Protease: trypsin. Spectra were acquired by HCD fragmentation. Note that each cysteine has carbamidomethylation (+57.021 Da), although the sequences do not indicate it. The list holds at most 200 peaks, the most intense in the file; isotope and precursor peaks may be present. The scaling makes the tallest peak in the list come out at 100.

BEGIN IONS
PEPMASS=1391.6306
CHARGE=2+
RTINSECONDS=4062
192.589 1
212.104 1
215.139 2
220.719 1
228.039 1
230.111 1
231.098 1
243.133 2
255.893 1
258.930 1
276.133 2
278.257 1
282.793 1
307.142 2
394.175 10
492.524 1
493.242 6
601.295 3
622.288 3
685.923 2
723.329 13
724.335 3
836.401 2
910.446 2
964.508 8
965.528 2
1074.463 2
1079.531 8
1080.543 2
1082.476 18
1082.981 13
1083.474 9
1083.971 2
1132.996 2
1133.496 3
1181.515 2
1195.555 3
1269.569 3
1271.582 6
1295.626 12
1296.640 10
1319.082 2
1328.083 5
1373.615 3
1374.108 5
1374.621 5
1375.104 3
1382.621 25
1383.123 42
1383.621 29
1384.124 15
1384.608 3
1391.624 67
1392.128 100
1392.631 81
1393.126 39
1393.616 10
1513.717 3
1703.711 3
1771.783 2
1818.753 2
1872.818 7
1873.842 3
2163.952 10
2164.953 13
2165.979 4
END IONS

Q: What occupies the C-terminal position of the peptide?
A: It is lysine (K).

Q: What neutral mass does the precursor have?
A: The neutral mass is 2781.247 Da, from (m/z − 1.00728) × 2.

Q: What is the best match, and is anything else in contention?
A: ELFQTPGHTEESMTDDKITEVSCK (prob. 0.99)

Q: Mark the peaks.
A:
212.10,int(QT-H2O)
215.14,a(2)
230.11,int(QT)
231.10,int(TE)
243.13,b(2)
276.13,int(FQ)
307.14,y(2)
394.18,y(3)
493.24,y(4)
601.30,b(5)-H2O
622.29,y(5)
723.33,y(6)
724.34,y(6) 13C
836.40,y(7)
910.45,b(8)
964.51,y(8)
1079.53,y(9)
1080.54,y(9) 13C
1082.48,y(19)++
1082.98,y(19)++ 13C
1083.47,y(19)++ 13C2
1083.97,y(19)++ 13C3
1133.00,y(20)++
1133.50,y(20)++ 13C
1269.57,b(11)
1295.63,y(11)
1296.64,y(11) 13C
1382.62,precursor-H2O++
1383.12,precursor-H2O++ 13C
1383.62,precursor-H2O++ 13C2
1384.12,precursor-H2O++ 13C3
1391.62,precursor++
1392.13,precursor++ 13C
1392.63,precursor++ 13C2
1393.13,precursor++ 13C3
1703.71,b(15)
1771.78,y(15)
1818.75,b(16)
1872.82,y(16)
2163.95,y(19)
2164.95,y(19) 13C

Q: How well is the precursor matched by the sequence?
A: Calculated m/z: 1391.6309; error: -0.2 ppm.

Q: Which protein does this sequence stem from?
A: Proliferation marker protein Ki-67 (MKI67, P46013), residues 1959 to 1982.

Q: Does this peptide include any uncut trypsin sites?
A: Cleavage did not occur after K17; the total is 1.

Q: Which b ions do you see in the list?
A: b2, b8, b11, b15 and b16.